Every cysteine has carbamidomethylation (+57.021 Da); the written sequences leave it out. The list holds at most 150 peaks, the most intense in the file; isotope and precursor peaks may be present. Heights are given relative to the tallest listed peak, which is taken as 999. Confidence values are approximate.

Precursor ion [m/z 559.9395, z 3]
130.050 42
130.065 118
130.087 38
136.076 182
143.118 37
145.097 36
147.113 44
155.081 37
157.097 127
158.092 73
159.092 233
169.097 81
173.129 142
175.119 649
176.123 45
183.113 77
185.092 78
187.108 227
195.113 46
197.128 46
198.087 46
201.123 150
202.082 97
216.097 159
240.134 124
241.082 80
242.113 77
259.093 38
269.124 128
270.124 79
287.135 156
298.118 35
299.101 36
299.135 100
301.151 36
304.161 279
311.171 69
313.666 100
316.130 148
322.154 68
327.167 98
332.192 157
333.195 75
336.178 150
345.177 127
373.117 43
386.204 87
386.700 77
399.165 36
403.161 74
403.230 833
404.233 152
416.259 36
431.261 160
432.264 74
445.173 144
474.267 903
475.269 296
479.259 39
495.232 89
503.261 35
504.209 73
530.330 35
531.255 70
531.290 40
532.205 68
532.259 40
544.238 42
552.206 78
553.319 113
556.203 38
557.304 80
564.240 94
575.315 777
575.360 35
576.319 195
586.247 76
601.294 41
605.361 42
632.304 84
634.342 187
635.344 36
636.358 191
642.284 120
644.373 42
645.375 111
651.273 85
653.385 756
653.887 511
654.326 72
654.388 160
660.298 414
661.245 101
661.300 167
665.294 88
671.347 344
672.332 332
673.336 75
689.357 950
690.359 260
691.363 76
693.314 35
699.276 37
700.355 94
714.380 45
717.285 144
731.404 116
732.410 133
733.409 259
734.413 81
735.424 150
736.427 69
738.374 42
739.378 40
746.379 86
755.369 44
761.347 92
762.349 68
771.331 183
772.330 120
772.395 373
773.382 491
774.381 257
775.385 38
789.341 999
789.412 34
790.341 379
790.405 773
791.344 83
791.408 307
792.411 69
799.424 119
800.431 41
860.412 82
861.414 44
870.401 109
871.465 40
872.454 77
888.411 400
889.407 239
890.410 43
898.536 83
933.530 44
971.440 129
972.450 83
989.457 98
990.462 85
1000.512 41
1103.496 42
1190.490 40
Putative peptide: KSEWEEVTNTAVER, probability 99%
Formula: C71H112N20O27 | Calculated mass: 1676.8006 Da | Precursor mass error: -2.3 ppm | Bond coverage: 11 of 13 | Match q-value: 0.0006 | From protein: Titin (Ttn, A2ASS6) | Position in protein: 17332-17345 | Species: Mus musculus | Neutral mass: 1676.797 Da
Identified fragments: y1 (175.119), y2 (304.161), y3 (403.230), y4 (474.267), y5 (575.315), y6 (689.357), y7 (790.405), b3 (345.177), b4 (531.255), b5 (660.298), b6 (789.341), b7 (888.411), b8 (989.457), b8++ (495.232), b9 (1103.496), y1-NH3 (158.092), y2-NH3 (287.135), y3-NH3 (386.204), y5-H2O (557.304), y6-H2O (671.347), y6-NH3 (672.332), y6-H2O++ (336.178), y7-H2O (772.395), y7-NH3 (773.382), y7-H2O++ (386.700), y8-H2O (871.465), y8-NH3 (872.454), y9-H2O (1000.512), b3-H2O (327.167), b5-H2O (642.284), b6-H2O (771.331), b7-H2O (870.401), b8-H2O (971.440), a4 (503.261), a5 (632.304), a6 (761.347), a7 (860.412), internal VT-CO (173.129), internal VT-H2O (183.113), internal TN-H2O (198.087), internal VT (201.123), internal TN (216.097), internal EE-H2O (241.082), internal EE (259.093), internal EW-H2O (298.118), internal EW (316.130), internal SEW (403.161), internal EWE (445.173), internal SEWE (532.205), internal WEEV (544.238), Imm-W (159.092), y1 iso1 (176.123), y3 iso1 (404.233), y4 iso1 (475.269), b4 iso1 (532.259), y5 iso1 (576.319), b5 iso1 (661.300), y6-NH3 iso1 (673.336), y6 iso1 (690.359), y6 iso2 (691.363), a6 iso1 (762.349), b6-H2O iso1 (772.330), y7-NH3 iso1 (774.381), y7-NH3 iso2 (775.385), b6 iso1 (790.341), b6 iso2 (791.344), y7 iso1 (791.408), y7 iso2 (792.411), a7 iso1 (861.414), b7 iso1 (889.407), b7 iso2 (890.410), b8-H2O iso1 (972.450), b8 iso1 (990.462)

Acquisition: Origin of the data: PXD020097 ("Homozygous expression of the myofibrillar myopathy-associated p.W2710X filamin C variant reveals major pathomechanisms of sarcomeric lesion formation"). Sample source (organism): Mus musculus. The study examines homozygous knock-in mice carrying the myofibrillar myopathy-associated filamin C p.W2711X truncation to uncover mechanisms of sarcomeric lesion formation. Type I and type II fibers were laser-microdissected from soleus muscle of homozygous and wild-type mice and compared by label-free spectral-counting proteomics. The sample: material: soleus muscle fiber sarcoplasm, laser-microdissected; extract: tryptic digest. Digestion of the proteins employed trypsin. Measured on Q Exactive.